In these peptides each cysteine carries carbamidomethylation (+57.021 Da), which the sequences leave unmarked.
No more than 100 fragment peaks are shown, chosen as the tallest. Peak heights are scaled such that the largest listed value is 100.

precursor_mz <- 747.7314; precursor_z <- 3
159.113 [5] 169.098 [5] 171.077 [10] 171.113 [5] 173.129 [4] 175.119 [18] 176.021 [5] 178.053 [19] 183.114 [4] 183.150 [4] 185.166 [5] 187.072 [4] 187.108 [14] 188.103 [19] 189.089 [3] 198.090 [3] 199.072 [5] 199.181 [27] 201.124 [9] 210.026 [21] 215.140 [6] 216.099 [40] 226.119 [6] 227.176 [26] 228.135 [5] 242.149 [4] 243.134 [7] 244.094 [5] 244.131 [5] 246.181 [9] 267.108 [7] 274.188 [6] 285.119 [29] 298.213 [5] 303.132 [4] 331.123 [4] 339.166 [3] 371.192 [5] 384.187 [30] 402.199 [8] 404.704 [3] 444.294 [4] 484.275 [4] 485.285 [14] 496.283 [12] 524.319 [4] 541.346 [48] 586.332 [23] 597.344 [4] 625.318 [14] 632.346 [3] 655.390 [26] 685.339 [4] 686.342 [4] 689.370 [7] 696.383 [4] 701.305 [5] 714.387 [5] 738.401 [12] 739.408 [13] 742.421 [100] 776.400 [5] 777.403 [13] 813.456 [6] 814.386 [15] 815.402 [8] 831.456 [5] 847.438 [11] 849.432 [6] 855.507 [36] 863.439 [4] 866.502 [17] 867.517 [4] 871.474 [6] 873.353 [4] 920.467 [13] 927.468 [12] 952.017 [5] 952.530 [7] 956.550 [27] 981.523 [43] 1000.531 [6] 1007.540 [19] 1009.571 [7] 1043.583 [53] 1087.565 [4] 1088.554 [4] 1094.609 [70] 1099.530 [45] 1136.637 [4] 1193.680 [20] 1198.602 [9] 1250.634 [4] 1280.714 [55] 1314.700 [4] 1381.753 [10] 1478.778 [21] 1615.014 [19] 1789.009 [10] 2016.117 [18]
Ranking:
#1 ILAGESDQLGDVSTLSNPGIVR (almost certain, 99%)
Molecular formula: C95H161N27O35; Monoisotopic mass: 2240.1648 Da; Mass error: +3.4 ppm; Bonds covered: 16 of 21; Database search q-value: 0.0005; Protein match: Acetyl-coenzyme A synthetase 1 (ACS1, Q01574); Location: 684-705; Organism: Saccharomyces cerevisiae; Observed mass: 2240.172 Da; Order not fixed by the main ion series: G4-E5, S6-D7, G10-D11, G19-I20
Peak assignments:
y1+	175.119
a2+	199.181
b2+	227.176
internal-LAG	242.149
y2+	274.188
b3+	298.213
internal-SDQ	331.123
internal-LAGE	371.192
y4+	444.294
b5+	484.275
y5-NH3+	524.319
y5+	541.346
y6+	655.390
b7+	686.342
y7+	742.421
b8+	814.386
y8+	855.507
y9+	956.550
y10+	1043.583
b11+	1099.530
b12+	1198.602
y13+	1314.700

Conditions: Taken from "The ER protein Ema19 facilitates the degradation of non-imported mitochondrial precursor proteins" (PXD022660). The study covers Chlamydomonas reinhardtii and Saccharomyces cerevisiae. Recorded for this sample: material: cell lysate; medium: full medium with 2% glucose; extract: GFP-Trap co-immunoprecipitation, on-bead tryptic digest. Cleavage enzyme: trypsin. Instrument used: Q Exactive HF. These are deconvoluted peaks, so an ion of higher charge, the precursor included, can appear at its 1+ m/z.